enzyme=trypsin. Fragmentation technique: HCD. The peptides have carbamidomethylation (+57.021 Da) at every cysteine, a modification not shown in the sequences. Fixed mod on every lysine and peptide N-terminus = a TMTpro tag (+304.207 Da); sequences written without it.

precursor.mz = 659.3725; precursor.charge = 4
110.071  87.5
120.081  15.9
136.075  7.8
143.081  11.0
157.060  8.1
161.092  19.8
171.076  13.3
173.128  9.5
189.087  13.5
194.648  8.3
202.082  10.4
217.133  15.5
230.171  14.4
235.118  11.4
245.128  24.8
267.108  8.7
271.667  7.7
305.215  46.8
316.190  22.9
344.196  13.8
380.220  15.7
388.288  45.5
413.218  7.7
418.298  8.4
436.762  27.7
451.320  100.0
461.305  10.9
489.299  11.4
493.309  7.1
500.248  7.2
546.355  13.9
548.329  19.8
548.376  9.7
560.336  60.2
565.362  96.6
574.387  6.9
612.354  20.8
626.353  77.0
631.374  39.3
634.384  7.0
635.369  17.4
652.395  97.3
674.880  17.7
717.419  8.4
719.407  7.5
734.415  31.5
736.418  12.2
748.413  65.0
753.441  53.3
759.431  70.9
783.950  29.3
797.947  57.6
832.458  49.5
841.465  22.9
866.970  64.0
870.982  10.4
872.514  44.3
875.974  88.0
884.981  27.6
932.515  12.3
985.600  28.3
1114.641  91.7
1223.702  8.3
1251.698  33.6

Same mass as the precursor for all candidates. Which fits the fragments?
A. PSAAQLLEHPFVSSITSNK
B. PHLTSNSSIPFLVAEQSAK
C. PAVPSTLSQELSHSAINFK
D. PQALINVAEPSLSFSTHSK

A, PSAAQLLEHPFVSSITSNK. Matching the b and y ions to the spectrum gives 18 for A, 1 for B, 1 for C and 1 for D.

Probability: 99%
Identified fragments: {"110.07": "Imm-H", "120.08": "Imm-F", "143.08": "internal-AA", "161.09": "internal-TS-CO", "171.08": "internal-TS-H2O", "189.09": "internal-TS", "202.08": "internal-SN", "217.13": "internal-PF-CO", "235.12": "internal-HP", "245.13": "internal-PF", "267.11": "internal-EH", "305.22": "intact tag", "344.20": "internal-PFV", "451.32": "y1+", "461.31": "a2+", "489.30": "b2+", "560.34": "b3+", "565.36": "y2+", "626.35": "b9++", "631.37": "b4+", "634.38": "y3-H2O+", "635.37": "y3-NH3+", "652.40": "y3+", "674.88": "b10++", "736.42": "y4-NH3+", "748.41": "b11++", "753.44": "y4+", "759.43": "b5+", "797.95": "b12++", "832.46": "b13-H2O++", "841.47": "b13++", "872.51": "b6+", "875.97": "b14-H2O++", "884.98": "b14++", "932.52": "b15-H2O++", "985.60": "b7+", "1114.64": "b8+", "1223.70": "a9+", "1251.70": "b9+"}